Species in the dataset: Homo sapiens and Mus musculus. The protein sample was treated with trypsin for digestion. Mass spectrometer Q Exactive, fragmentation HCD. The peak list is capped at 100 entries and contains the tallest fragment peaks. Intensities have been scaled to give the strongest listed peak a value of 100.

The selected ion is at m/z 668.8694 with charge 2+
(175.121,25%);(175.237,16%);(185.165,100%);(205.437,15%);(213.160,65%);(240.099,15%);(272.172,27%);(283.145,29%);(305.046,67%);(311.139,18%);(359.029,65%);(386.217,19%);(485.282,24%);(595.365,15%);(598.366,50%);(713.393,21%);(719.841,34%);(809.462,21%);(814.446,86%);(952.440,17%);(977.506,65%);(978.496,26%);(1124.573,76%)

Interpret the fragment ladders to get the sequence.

Precursor record: m/z 668.8694 | charge 2+ | neutral mass 1335.724 Da.

y series read C-terminus first; origin at water plus a proton (19.018):
y1 175.121: +156.103 = R
y2 272.172: +97.051 = P
y3 386.217: +114.045 = N
y4 485.282: +99.065 = V
y5 598.366: +113.084 = L/I
y6 713.393: +115.027 = D
y7 814.446: +101.053 = T
y8 977.506: +163.060 = Y
y9 1124.573: +147.067 = F
Step from the last y ion to MH+: 212.16 = perhaps L/I + V (order unknown)

These singly charged ions give only part of the sequence: <gap 212.16>FYTDLVNPR. L is written for L/I.

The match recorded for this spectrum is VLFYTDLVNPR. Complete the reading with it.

The gap of 212.16 is VL, calculated 212.152.
Total: 1335.719 Da calculated, 1335.724 Da from the precursor.

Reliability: 99%
Explained peaks: y1 at 175.121 | y2 at 272.172 | y3 at 386.217 | y4 at 485.282 | y5 at 598.366 | y6 at 713.393 | y7 at 814.446 | y8 at 977.506 | y9 at 1124.573 | b2 at 213.160 | a2 at 185.165 | int FY-CO at 283.145 | int FY at 311.139